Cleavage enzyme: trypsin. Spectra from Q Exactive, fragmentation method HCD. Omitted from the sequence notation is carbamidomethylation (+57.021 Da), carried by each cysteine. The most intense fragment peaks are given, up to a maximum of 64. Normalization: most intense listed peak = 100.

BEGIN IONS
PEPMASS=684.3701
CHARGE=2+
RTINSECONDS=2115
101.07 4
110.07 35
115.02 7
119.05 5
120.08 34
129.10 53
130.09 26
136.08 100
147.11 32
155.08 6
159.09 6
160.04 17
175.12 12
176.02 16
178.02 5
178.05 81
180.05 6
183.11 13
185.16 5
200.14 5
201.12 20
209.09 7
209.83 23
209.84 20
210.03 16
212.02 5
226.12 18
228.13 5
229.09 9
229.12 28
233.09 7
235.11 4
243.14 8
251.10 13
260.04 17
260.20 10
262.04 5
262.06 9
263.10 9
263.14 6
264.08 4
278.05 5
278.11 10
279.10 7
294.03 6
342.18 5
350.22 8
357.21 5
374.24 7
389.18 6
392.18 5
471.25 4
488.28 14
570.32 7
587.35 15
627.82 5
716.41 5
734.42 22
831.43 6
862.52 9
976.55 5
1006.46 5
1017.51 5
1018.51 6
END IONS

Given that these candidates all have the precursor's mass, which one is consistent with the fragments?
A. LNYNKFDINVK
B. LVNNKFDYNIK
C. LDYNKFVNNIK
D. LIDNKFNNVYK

Choice C, LDYNKFVNNIK.

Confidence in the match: confident, 99%
Ions assigned: {"F immonium": 120.08, "y1-H2O": 129.10, "y1-NH3": 130.09, "Y immonium": 136.08, "y1": 147.11, "a2": 201.12, "b2": 229.12, "y2": 260.20, "int NNI": 342.18, "y3-NH3": 357.21, "y3": 374.24, "b3": 392.18, "y4-NH3": 471.25, "y4": 488.28, "y9^2": 570.32, "y5": 587.35, "y10^2": 627.82, "y6": 734.42, "y7": 862.52, "y8": 976.55}